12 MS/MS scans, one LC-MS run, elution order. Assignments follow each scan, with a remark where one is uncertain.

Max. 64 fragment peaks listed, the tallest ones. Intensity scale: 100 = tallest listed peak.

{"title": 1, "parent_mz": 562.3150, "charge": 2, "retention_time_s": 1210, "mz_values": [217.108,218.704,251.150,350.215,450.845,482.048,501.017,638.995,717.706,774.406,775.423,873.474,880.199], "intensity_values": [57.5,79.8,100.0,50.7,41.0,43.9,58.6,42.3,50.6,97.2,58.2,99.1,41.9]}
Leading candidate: LHVLQTEQR
Certainty: tentative, 60%
Other contenders: something unlisted [tentative, 40%]
Peaks accounted for:
* 774.41 = y6
* 873.47 = y7
* 251.15 = b2
* 350.22 = b3

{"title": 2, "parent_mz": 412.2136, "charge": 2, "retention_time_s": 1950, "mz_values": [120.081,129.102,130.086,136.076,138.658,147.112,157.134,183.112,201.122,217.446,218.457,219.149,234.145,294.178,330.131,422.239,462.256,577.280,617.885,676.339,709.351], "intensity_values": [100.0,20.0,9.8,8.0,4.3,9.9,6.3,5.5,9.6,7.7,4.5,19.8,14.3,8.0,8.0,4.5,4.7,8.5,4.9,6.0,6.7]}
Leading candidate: FVDDLSK
Certainty: fairly confident, 95%
Other contenders: n/a
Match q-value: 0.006
Peaks accounted for:
* 147.11 = y1
* 234.15 = y2
* 462.26 = y4
* 577.28 = y5
* 129.10 = y1-H2O
* 130.09 = y1-NH3
* 219.15 = a2
* 183.11 = internal LS-H2O
* 201.12 = internal LS
* 330.13 = internal VDD
* 120.08 = imm(F)

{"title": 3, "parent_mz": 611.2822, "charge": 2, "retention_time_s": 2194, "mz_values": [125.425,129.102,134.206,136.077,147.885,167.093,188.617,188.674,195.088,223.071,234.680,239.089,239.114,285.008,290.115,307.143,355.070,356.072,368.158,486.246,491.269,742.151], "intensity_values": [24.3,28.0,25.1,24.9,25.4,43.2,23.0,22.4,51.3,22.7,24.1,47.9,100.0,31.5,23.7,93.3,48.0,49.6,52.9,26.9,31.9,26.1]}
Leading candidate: THEYAEAIC(cam)K
Certainty: leaning, 75%
Other contenders: something unlisted [doubtful, 25%]
Peaks accounted for:
* 307.14 = y2
* 491.27 = y4
* 239.11 = b2
* 368.16 = b3
* 129.10 = y1-H2O
* 290.12 = y2-NH3
* 136.08 = imm(Y)

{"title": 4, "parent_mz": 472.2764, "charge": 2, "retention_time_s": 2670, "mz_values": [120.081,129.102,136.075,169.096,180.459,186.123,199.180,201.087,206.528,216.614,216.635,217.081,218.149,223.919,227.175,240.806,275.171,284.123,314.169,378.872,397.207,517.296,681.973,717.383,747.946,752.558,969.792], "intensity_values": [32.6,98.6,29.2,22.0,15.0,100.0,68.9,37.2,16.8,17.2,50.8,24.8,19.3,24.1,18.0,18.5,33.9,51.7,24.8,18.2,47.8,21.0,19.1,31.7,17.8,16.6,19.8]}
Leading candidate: ILAELEGKA
Certainty: leaning, 75%
Other contenders: something unlisted [doubtful, 25%]
Peaks accounted for:
* 218.15 = y2
* 275.17 = y3
* 517.30 = y5
* 717.38 = y7
* 227.18 = b2
* 199.18 = a2
* 314.17 = internal LAE

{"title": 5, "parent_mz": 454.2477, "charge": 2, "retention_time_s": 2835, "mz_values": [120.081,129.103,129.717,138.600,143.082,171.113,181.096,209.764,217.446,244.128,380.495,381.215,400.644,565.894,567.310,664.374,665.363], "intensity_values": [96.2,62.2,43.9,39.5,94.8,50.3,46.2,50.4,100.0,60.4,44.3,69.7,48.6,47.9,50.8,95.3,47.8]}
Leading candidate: AATPSVSFK
Certainty: leaning, 75%
Other contenders: something unlisted [doubtful, 25%]
Peaks accounted for:
* 381.22 = y3
* 567.31 = y5
* 664.37 = y6
* 143.08 = b2
* 244.13 = b3
* 129.10 = y1-H2O
* 120.08 = imm(F)

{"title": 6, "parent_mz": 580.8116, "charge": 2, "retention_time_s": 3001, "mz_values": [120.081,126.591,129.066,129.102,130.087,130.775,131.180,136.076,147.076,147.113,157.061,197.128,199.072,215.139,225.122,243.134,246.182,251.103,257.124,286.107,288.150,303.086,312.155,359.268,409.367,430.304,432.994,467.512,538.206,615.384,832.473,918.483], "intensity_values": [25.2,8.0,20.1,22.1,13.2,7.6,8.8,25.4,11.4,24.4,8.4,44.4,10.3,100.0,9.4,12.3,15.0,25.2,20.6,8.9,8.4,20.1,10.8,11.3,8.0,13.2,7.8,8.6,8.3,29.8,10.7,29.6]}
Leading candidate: ELSSEGQALVK
Certainty: confident, 98%
Other contenders: n/a
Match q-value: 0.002
Peaks accounted for:
* 147.11 = y1
* 246.18 = y2
* 359.27 = y3
* 430.30 = y4
* 615.38 = y6
* 918.48 = y9
* 243.13 = b2
* 129.10 = y1-H2O
* 130.09 = y1-NH3
* 225.12 = b2-H2O
* 312.16 = b3-H2O
* 215.14 = a2
* 257.12 = internal GQA

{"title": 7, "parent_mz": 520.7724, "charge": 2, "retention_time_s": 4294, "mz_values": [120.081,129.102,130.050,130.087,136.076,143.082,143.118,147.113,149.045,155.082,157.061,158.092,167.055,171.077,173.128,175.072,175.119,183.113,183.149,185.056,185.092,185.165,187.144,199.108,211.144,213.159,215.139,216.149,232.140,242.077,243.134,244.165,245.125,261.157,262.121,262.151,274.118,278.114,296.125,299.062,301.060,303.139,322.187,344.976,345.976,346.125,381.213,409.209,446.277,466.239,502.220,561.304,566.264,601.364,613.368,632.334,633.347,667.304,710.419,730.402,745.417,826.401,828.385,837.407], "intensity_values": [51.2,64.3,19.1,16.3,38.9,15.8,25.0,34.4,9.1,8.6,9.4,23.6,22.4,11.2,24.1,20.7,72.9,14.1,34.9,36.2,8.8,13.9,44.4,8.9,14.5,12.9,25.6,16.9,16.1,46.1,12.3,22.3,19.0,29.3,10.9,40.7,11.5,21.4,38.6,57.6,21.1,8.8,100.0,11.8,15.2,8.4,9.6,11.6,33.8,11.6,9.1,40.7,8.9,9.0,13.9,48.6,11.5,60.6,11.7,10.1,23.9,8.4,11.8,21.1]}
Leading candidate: (pyro)-QSPLADTIGR
Certainty: fairly confident, 90%
Other contenders: n/a
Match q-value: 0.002
Peaks accounted for:
* 175.12 = y1
* 232.14 = y2
* 446.28 = y4
* 561.30 = y5
* 632.33 = y6
* 745.42 = y7
* 296.13 = b3
* 409.21 = b4
* 158.09 = y1-NH3
* 278.11 = b3-H2O
* 171.08 = a2
* 381.21 = a4

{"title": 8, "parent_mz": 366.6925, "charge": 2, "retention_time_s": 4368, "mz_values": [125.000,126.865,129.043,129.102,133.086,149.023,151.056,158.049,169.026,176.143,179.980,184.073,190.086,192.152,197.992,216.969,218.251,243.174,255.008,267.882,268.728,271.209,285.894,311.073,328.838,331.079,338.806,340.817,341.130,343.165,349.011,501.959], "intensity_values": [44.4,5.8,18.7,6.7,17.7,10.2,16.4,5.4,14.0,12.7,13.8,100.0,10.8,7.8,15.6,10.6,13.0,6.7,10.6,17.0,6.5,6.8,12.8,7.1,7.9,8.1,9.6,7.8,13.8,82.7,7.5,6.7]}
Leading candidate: no reliable match

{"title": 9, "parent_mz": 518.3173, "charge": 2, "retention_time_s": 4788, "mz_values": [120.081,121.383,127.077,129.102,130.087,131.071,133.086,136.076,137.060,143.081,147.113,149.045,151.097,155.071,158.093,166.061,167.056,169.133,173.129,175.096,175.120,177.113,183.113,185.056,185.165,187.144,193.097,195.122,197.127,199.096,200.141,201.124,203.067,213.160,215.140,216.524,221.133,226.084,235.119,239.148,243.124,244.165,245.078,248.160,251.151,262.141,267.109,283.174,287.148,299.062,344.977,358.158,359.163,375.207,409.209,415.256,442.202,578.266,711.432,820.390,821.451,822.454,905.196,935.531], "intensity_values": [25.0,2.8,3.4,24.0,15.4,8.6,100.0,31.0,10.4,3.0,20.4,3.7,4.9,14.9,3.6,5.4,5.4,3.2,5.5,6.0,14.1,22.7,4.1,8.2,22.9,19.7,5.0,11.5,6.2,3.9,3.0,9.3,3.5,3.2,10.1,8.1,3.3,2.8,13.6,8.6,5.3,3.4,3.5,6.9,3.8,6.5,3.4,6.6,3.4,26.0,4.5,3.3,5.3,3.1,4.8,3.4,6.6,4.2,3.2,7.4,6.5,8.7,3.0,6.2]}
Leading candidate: unassigned

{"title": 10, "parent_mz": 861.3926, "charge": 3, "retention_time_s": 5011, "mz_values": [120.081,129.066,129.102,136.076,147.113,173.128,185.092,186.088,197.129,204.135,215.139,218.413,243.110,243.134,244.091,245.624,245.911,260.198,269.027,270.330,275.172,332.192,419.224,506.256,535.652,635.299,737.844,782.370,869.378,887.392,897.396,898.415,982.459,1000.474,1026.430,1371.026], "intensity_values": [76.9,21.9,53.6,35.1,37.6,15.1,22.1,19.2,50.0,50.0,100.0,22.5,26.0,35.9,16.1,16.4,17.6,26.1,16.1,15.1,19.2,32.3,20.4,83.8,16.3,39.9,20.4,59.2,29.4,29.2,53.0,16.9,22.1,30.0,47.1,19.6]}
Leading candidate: unassigned

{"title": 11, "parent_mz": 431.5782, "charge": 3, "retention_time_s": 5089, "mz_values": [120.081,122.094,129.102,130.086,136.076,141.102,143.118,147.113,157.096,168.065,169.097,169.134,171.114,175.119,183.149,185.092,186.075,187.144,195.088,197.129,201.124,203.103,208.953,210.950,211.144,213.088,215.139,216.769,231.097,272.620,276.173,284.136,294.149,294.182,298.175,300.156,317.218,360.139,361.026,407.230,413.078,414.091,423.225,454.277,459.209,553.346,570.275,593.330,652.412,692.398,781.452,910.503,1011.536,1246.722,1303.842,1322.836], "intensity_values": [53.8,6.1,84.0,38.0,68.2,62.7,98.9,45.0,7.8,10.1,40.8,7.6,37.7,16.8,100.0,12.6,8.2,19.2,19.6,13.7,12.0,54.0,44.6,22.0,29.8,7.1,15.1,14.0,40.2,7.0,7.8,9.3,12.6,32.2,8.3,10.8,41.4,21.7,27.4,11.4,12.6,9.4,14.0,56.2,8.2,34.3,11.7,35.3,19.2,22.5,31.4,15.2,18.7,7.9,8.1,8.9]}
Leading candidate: APITEEVVHGLK
Certainty: confident, 99%
Other contenders: n/a
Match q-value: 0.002
Peaks accounted for:
* 147.11 = y1
* 317.22 = y3
* 454.28 = y4
* 553.35 = y5
* 652.41 = y6
* 781.45 = y7
* 910.50 = y8
* 1011.54 = y9
* 169.10 = b2
* 129.10 = y1-H2O
* 130.09 = y1-NH3
* 141.10 = a2
* 360.14 = internal TEE
* 459.21 = internal TEEV
* 570.28 = internal PITEE

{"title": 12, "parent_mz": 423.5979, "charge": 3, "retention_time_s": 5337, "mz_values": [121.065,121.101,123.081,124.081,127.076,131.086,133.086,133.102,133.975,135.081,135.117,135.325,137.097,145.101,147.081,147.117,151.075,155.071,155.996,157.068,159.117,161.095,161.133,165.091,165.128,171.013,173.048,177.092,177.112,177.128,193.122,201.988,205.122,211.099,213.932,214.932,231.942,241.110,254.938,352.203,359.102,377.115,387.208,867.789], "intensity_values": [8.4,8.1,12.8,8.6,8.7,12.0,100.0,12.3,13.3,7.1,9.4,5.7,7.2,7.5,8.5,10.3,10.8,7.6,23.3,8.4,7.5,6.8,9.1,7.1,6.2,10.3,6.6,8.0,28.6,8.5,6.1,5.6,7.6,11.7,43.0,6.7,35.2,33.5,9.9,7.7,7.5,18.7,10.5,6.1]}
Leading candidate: unassigned

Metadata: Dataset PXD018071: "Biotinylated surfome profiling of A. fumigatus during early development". Sample organism: Aspergillus fumigatus CEA10. Conditions of this sample: strain: CEA10; extract: SDS buffer extract. Protease: trypsin. Run on Q Exactive HF.